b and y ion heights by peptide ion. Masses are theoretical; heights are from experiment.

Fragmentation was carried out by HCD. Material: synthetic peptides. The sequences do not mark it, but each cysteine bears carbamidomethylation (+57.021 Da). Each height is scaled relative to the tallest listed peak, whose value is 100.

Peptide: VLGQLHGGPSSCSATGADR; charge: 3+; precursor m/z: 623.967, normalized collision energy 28
175.119 5 y1
213.160 21 b2
260.130 3 y5^2
270.181 1 b3
361.183 2 y3
381.716 1 b8^2
398.240 2 b4
418.204 16 y4
419.180 6 y8^2
430.243 1 b9^2
473.759 3 b10^2
517.275 4 b11^2
519.252 32 y5
554.738 4 y11^2
590.289 23 y6
597.290 3 b12^2
611.759 2 y13^2
640.806 3 b13^2
648.383 3 b6
676.325 2 b14^2
677.321 35 y7
680.289 10 y14^2
705.404 1 b7
736.831 8 y15^2
762.426 5 b8
800.860 2 y16^2
829.371 100 y17^2
837.352 12 y8
885.913 21 y18^2
924.384 4 y9
946.510 4 b10
1033.542 5 b11
1108.469 1 y11
1165.490 2 y12
1193.573 2 b12
1222.512 5 y13

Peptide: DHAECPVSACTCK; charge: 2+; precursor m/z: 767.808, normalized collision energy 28
147.113 4 y1
253.093 100 b2
307.143 11 y2
324.130 48 b3
405.166 1 b7^2
408.191 9 y3
448.682 1 b8^2
453.173 35 b4
541.725 2 y9^2
568.222 17 y4
613.203 36 b5
639.259 12 y5
641.765 1 y11^2
710.294 24 y12^2
726.291 30 y6
809.325 13 b7
825.359 4 y7
896.357 4 b8
922.412 71 y8
967.394 4 b9
1082.443 41 y9
1127.424 4 b10
1211.485 35 y10
1228.472 2 b11
1282.522 52 y11
1388.503 2 b12

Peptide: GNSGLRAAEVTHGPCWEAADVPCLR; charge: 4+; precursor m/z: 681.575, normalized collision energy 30
172.072 2 b2
175.119 4 y1
273.147 26 y4^2
288.203 2 y2
316.125 2 b4
322.681 3 y5^2
429.209 1 b5
448.234 6 y3
545.286 100 y4
585.310 1 b6
597.305 2 b12^2
608.281 2 b17^3
625.815 3 b13^2
631.960 1 b18^3
644.355 16 y5
674.342 2 b14^2
727.385 1 b8
754.357 28 b15^2
759.382 23 y6
822.399 1 y22^3
830.419 13 y7
847.397 25 b16^2
851.409 2 y23^3
856.427 2 b9
901.456 12 y8
911.918 34 b17^2
934.433 1 y16^2
947.437 17 b18^2
955.496 3 b10
982.955 4 b19^2
1030.499 1 y9
1040.469 35 b20^2
1056.543 2 b11
1090.003 2 b21^2
1193.602 4 b12
1250.624 2 b13

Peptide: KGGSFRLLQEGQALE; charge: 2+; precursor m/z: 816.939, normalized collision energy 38
148.060 100 y1
186.124 8 b2
261.145 38 y2
430.261 7 b8^2
477.246 5 b5
494.290 22 b9^2
558.812 20 b10^2
578.820 10 y10^2
587.322 41 b11^2
633.347 16 b6
646.304 2 y6
651.352 48 b12^2
686.870 19 b13^2
743.412 3 b14^2
746.431 9 b7
859.515 23 b8
987.573 18 b9
1116.616 20 b10
1156.632 21 y10
1173.637 40 b11
1301.696 9 b12
1372.733 9 b13
1447.754 3 y13
1504.775 12 y14

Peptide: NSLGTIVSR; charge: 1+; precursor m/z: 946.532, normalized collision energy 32
175.119 100 y1
202.082 26 b2
315.166 18 b3
361.219 21 y3
372.188 20 b4
473.235 34 b5
474.303 21 y4
575.351 24 y5
586.320 29 b6
685.388 21 b7
745.457 21 y7

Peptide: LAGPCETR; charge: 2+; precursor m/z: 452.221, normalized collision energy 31
175.119 5 y1
185.128 27 b2
242.150 7 b3
276.167 15 y2
283.124 2 y4^2
331.650 70 y5^2
360.161 59 y6^2
395.679 11 y7^2
405.209 13 y3
565.240 32 y4
662.293 24 y5
719.314 100 y6
790.351 44 y7